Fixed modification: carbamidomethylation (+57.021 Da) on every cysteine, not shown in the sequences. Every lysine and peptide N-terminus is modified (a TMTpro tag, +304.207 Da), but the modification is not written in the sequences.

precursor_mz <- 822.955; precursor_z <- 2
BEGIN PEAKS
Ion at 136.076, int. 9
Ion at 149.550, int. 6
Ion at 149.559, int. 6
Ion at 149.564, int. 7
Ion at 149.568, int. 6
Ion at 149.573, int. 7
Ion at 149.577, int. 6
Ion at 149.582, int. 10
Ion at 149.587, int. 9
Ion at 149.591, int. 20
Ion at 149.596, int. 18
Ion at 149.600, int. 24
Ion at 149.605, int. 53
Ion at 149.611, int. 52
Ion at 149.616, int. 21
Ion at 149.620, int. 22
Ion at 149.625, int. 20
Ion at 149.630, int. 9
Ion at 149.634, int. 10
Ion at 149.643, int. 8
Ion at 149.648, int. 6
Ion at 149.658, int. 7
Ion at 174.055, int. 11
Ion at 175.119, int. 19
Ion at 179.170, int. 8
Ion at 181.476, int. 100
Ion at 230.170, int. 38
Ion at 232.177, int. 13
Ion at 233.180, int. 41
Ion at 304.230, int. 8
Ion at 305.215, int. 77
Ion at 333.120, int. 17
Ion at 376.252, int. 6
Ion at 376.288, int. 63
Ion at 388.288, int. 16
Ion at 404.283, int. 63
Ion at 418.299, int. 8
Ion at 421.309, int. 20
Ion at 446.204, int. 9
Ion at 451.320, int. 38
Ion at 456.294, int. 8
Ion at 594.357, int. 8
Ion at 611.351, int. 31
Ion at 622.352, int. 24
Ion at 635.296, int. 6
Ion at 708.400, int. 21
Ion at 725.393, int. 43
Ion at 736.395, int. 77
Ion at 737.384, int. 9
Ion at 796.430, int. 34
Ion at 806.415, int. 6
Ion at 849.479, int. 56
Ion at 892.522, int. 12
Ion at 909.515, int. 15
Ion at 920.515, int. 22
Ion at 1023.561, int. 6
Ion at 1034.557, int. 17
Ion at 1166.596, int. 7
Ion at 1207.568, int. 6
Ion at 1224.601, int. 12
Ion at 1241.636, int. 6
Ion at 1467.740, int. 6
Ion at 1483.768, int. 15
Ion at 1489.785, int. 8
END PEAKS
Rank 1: VW[Dioxidation]NLANCK 90%
Modified residues: dioxidation on W2; Calculated mass: 1643.8951 Da; Matched intensity: 47%; From protein: Small ribosomal subunit protein RACK1 (RACK1, P63244); Protein positions: 176-183; Residues whose order the peaks leave open: none
Fragment annotation:
BEGIN PEAKS
Ion at 136.076, int. 9 = ?
Ion at 149.550, int. 6 = ?
Ion at 149.559, int. 6 = ?
Ion at 149.564, int. 7 = ?
Ion at 149.568, int. 6 = ?
Ion at 149.573, int. 7 = ?
Ion at 149.577, int. 6 = ?
Ion at 149.582, int. 10 = ?
Ion at 149.587, int. 9 = ?
Ion at 149.591, int. 20 = ?
Ion at 149.596, int. 18 = ?
Ion at 149.600, int. 24 = ?
Ion at 149.605, int. 53 = ?
Ion at 149.611, int. 52 = ?
Ion at 149.616, int. 21 = ?
Ion at 149.620, int. 22 = ?
Ion at 149.625, int. 20 = ?
Ion at 149.630, int. 9 = ?
Ion at 149.634, int. 10 = ?
Ion at 149.643, int. 8 = ?
Ion at 149.648, int. 6 = ?
Ion at 149.658, int. 7 = ?
Ion at 174.055, int. 11 = ?
Ion at 175.119, int. 19 = ?
Ion at 179.170, int. 8 = ?
Ion at 181.476, int. 100 = ?
Ion at 230.170, int. 38 = ?
Ion at 232.177, int. 13 = ?
Ion at 233.180, int. 41 = ?
Ion at 304.230, int. 8 = ?
Ion at 305.215, int. 77 = cleaved tag
Ion at 333.120, int. 17 = ?
Ion at 376.252, int. 6 = ?
Ion at 376.288, int. 63 = a1
Ion at 388.288, int. 16 = ?
Ion at 404.283, int. 63 = b1
Ion at 418.299, int. 8 = ?
Ion at 421.309, int. 20 = ?
Ion at 446.204, int. 9 = internal-W[Dioxidation]NL
Ion at 451.320, int. 38 = y1
Ion at 456.294, int. 8 = ?
Ion at 594.357, int. 8 = a2
Ion at 611.351, int. 31 = y2
Ion at 622.352, int. 24 = b2
Ion at 635.296, int. 6 = ?
Ion at 708.400, int. 21 = a3
Ion at 725.393, int. 43 = y3
Ion at 736.395, int. 77 = b3
Ion at 737.384, int. 9 = ?
Ion at 796.430, int. 34 = y4
Ion at 806.415, int. 6 = ?
Ion at 849.479, int. 56 = b4
Ion at 892.522, int. 12 = a5
Ion at 909.515, int. 15 = y5
Ion at 920.515, int. 22 = b5
Ion at 1023.561, int. 6 = y6
Ion at 1034.557, int. 17 = b6
Ion at 1166.596, int. 7 = ?
Ion at 1207.568, int. 6 = ?
Ion at 1224.601, int. 12 = y7-17
Ion at 1241.636, int. 6 = y7
Ion at 1467.740, int. 6 = ?
Ion at 1483.768, int. 15 = ?
Ion at 1489.785, int. 8 = ?
END PEAKS

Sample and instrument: Species listed for the study: Homo sapiens and Mus musculus. Experimental condition: run type: fraction series; material: hippocampus; tmt channels: wild type and Crbn knockout mice (4 each); fraction: 10. Proteolysis: trypsin. Tandem mass spectra were obtained on Orbitrap Eclipse by means of HCD fragmentation.